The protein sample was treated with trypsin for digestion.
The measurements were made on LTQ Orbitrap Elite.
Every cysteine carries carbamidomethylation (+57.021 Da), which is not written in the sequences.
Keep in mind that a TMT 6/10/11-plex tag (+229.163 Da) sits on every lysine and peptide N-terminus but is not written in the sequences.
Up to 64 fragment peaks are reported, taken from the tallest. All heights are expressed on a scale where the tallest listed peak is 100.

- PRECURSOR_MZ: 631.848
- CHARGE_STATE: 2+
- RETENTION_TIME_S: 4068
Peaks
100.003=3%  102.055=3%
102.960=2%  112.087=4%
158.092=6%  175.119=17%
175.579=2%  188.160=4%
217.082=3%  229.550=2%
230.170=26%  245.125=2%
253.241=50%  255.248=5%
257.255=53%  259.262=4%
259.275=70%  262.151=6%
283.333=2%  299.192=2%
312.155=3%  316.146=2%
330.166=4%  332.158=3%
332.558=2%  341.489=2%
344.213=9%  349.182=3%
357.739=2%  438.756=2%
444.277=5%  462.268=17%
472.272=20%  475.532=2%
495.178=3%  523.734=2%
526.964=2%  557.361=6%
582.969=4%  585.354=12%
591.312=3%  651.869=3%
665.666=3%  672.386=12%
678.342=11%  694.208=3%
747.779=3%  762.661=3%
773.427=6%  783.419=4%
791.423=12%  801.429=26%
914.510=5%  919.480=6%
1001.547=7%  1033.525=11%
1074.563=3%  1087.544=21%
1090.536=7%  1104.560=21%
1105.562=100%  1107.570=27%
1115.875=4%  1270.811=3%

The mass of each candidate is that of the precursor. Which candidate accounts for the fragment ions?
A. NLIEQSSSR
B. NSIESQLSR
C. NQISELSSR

The answer is C. How many b and y ions match? 7 for A, 5 for B and 15 for C.

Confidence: confident, 99%
Explained peaks: y1 at 175.119 | y2 at 262.151 | y3 at 349.182 | y4 at 462.268 | y5 at 591.312 | y6 at 678.342 | y7 at 791.423 | y8 at 919.480 | b1 at 344.213 | b2 at 472.272 | b3 at 585.354 | b4 at 672.386 | b5 at 801.429 | b6 at 914.510 | b7 at 1001.547 | y1-NH3 at 158.092 | y2-NH3 at 245.125 | y3-NH3 at 332.158 | b5-H2O at 783.419 | a2 at 444.277 | a3 at 557.361 | ISE-H2O internal at 312.155 | ISE internal at 330.166 | imm. E at 102.055 | imm. R-NH3 at 112.087 | cleaved tag at 230.170